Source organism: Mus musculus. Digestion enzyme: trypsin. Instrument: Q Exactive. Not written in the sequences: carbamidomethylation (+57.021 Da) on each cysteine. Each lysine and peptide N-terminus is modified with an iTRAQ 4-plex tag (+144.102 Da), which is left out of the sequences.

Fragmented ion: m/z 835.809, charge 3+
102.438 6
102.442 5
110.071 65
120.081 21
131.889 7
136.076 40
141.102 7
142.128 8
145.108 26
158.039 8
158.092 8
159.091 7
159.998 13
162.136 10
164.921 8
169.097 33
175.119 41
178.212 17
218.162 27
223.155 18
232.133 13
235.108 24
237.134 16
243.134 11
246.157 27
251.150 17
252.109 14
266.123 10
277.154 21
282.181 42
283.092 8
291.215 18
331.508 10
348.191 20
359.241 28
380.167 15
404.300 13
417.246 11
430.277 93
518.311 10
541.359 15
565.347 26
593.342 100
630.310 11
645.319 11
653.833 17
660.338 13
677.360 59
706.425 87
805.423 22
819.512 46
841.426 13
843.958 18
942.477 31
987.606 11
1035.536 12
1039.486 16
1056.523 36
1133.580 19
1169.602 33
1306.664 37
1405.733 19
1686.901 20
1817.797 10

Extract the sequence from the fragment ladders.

The precursor at m/z 835.809 with charge 3+ has a neutral mass of 2504.405 Da.

y series, C-terminal residue first, counted from water plus a proton (19.018):
y1 175.119: +156.101 = R
y3 417.246: +242.127 = maybe E + L/I; order not shown
y5 677.360: +260.114 = maybe L/I + M(+15.99), or P + Y; order not shown
y6 805.423: +128.063 = Q
y7 942.477: +137.054 = H
y8 1056.523: +114.046 = N
y9 1169.602: +113.079 = L/I
y10 1306.664: +137.062 = H
y11 1405.733: +99.069 = V
y ion 1686.901: +281.168 = a gap that this step does not resolve
MH+ exceeds the last y ion by 818.51, corresponding to a gap that this step does not resolve

Here is the b series, read from the N-terminus and starting from a proton (1.007):
b1 246.157: +245.150 = T with the terminal +144.10
b2 359.241: +113.084 = L/I
b3 430.277: +71.036 = A
b4 593.342: +163.065 = Y
b5 706.425: +113.083 = L/I
b6 819.512: +113.087 = L/I
b8 987.606: +168.094 = maybe A + P; order not shown

Between the cleavages of b 987.606 and y 1405.733, by the precursor mass: 113.08 = L/I

Together the steps give TLAYLL<168.094>LVHLNHQ<260.114><242.127>R, with each open stretch written as its mass. L is written for L/I.

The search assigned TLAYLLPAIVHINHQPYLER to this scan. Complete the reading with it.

168.094 Da is PA, whose residues add up to 168.090.
260.114 Da is PY, whose residues add up to 260.116.
242.127 Da is LE, whose residues add up to 242.127.
Calculated mass 2504.403 Da; observed 2504.405 Da.

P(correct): 0.99
Identified fragments: 110.071 = H immonium, 136.076 = Y immonium, 141.102 = PA-CO internal, 145.108 = tag ion, 158.092 = y1-NH3, 169.097 = PA internal, 175.119 = y1, 218.162 = a1, 223.155 = HI-CO internal, 235.108 = AY internal, 237.134 = VH internal, 243.134 = LE internal, 246.157 = b1, 251.150 = HI internal, 252.109 = NH internal, 266.123 = HQ internal, 277.154 = YL internal, 282.181 = LPA internal, 348.191 = LAY internal, 359.241 = b2, 380.167 = NHQ internal, 417.246 = y3, 430.277 = b3, 518.311 = PAIVH internal, 565.347 = a4, 593.342 = b4, 645.319 = y10-NH3++, 653.833 = y10++, 660.338 = y5-NH3, 677.360 = y5, 706.425 = b5, 805.423 = y6, 819.512 = b6, 843.958 = y14++, 942.477 = y7, 987.606 = b8, 1039.486 = y8-NH3, 1056.523 = y8, 1169.602 = y9, 1306.664 = y10, 1405.733 = y11, 1686.901 = y14